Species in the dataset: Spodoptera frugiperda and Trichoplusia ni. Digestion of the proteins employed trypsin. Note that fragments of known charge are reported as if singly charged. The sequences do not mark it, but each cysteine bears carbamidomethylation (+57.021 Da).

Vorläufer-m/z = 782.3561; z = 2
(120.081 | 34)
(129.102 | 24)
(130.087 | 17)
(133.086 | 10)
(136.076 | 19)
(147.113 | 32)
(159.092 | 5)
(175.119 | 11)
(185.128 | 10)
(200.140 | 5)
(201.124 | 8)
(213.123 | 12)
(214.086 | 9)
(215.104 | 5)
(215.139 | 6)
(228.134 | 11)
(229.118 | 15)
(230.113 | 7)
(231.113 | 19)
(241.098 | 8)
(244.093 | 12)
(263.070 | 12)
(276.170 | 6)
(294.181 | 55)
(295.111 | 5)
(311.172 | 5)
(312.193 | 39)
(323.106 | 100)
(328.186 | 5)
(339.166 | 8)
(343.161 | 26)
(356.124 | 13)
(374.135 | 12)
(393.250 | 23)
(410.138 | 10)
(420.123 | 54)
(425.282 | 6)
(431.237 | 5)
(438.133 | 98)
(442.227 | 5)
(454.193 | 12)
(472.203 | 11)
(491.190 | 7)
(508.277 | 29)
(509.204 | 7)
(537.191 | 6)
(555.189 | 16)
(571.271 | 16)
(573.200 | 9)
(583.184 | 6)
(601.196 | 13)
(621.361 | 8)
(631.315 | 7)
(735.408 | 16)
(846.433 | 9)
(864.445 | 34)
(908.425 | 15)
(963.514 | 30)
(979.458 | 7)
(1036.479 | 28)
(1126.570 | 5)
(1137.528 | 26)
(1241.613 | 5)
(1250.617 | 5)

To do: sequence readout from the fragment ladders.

Taking the precursor at m/z 782.3561 with its charge of 2+, we get a neutral mass of 1562.698 Da.

y ions in order from the C-terminus, measured from water plus a proton (19.018):
y1 147.113: +128.095 = K
y2 294.181: +147.068 = F
y3 393.250: +99.069 = V
y4 508.277: +115.027 = D
y5 621.361: +113.084 = L/I
y6 735.408: +114.047 = N
y7 864.445: +129.037 = E
y8 963.514: +99.069 = V
y9 1126.570: +163.056 = Y
y10 1241.613: +115.043 = D
MH+ exceeds the last y ion by 322.09, corresponding to a stretch that the mass alone does not identify

Stepping through the b ions from the N-terminus, beginning from a proton (1.007):
b 323.106: +322.099 = a stretch that the mass alone does not identify
b 438.133: +115.027 = D
b 601.196: +163.063 = Y

Putting the steps together: <gap 322.099>DYVENLDVFK. This is not a full sequence. Leu and Ile weigh the same, so both are written L.

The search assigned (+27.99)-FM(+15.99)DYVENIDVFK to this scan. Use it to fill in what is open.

The gap of 322.099 is (+27.99)-FM(+15.99), calculated 322.099.
Its calculated mass is 1562.696 Da, and the precursor gives 1562.698.

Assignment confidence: good, 90%
Fragment matches: 147.113 -> y1+, 294.181 -> y2+, 393.250 -> y3+, 508.277 -> y4+, 621.361 -> y5+, 735.408 -> y6+, 864.445 -> y7+, 963.514 -> y8+, 1126.570 -> y9+, 1241.613 -> y10+, 323.106 -> b2+, 438.133 -> b3+, 601.196 -> b4+, 129.102 -> y1-H2O+, 130.087 -> y1-NH3+, 276.170 -> y2-H2O+, 846.433 -> y7-H2O+, 374.135 -> b3-CH4SO+, 420.123 -> b3-H2O+, 583.184 -> b4-H2O+, 295.111 -> a2+, 410.138 -> a3+, 573.200 -> a4+, 200.140 -> int(NI-CO), 201.124 -> int(VE-CO), 215.104 -> int(DV), 228.134 -> int(NI), 229.118 -> int(VE), 244.093 -> int(EN), 263.070 -> int(M(+15.99)D), 328.186 -> int(IDV), 343.161 -> int(VEN), 442.227 -> int(NIDV), 472.203 -> int(ENID), 120.081 -> immonium F, 136.076 -> immonium Y